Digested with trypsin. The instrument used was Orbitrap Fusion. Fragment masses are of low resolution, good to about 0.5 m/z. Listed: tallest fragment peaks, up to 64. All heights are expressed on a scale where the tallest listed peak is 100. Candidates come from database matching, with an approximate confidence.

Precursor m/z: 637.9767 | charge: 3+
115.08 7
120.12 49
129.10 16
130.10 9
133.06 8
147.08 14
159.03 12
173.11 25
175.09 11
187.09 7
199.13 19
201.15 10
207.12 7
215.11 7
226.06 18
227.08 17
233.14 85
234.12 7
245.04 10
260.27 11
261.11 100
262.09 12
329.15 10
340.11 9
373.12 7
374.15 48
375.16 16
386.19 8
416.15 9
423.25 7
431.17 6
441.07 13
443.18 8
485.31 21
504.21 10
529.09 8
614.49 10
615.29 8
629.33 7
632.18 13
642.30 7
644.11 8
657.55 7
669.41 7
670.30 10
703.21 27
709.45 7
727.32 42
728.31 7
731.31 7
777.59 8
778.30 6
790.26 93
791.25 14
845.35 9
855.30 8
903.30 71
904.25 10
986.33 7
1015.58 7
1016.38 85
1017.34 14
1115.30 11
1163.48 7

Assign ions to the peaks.
175.09 → y1
855.30 → y6
986.33 → y7
1115.30 → y8
727.32 → y11++
245.04 → b2
529.09 → b9++
340.11 → b3-H2O
441.07 → b4-H2O
431.17 → a4
632.18 → p-H2O+++
120.12 → F immonium

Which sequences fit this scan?
EDLTPQIEMFEFKER (very high)

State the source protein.
Integrator complex subunit 1 (IntS1, Q9W1C5, Drosophila melanogaster), residues 501 to 515.

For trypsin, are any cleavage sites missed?
No cut occurred after K13, so the count is 1.

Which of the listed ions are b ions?
b2 and b9.